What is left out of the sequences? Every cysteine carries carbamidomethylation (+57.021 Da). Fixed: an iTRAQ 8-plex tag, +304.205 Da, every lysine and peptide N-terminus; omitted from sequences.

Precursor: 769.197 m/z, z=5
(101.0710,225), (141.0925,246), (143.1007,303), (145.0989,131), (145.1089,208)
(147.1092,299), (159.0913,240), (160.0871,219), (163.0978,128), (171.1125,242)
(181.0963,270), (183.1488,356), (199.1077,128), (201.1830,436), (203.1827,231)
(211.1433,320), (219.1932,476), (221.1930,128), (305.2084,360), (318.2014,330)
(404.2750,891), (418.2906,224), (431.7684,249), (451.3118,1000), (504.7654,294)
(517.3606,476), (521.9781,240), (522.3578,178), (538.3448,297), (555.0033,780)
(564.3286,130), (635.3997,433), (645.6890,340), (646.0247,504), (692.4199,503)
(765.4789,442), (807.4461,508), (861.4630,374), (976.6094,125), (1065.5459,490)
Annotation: 451.3118 y1 +K, 538.3448 y2 +S, 635.3997 y3 +P, 318.2014 y3²⁺, 692.4199 y4 +G, 807.4461 y5 +D, 404.2750 b1 +V, 517.3606 b2 +I, 861.4630 b5 +N(+0.98)DN, 1065.5459 b7 +FG, 101.0710 imm. Q, 305.2084 cleaved tag
Candidate sequences: {"VIN(+0.98)DNFGLAEGLMTTVHSMTATQPTVDGPSK via the M+1 peak": "highly likely"}
Modifications: deamidation on N3 | Molecular formula: C152[13C]14H270N42[15N]2O55S2 | Bond coverage: 9 of 30 | Precursor neutral mass: 3840.949 Da (M+1 peak) | Residues whose order the peaks leave open: N3-N5, F6-G7, L8-V26

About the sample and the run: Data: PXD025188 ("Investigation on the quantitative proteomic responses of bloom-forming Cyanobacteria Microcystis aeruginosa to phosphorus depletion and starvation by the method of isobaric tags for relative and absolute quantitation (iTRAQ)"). The sample material stems from Microcystis aeruginosa. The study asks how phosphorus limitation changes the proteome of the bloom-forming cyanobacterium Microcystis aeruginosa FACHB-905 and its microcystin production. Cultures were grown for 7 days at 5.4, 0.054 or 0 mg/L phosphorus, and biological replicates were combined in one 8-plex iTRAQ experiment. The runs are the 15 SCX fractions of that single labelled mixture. Conditions of this sample: strain: FACHB-905; material: cells; medium: BG-11 with varied phosphorus; time: 7 days; mixed conditions: phosphorus 5.4 mg/L (2 replicates), 0.054 mg/L (3 replicates), 0 mg/L (3 replicates); fraction: SCX fraction 6. Enzyme used for proteolysis: trypsin. MS instrument: Q Exactive HF | fragmentation: HCD.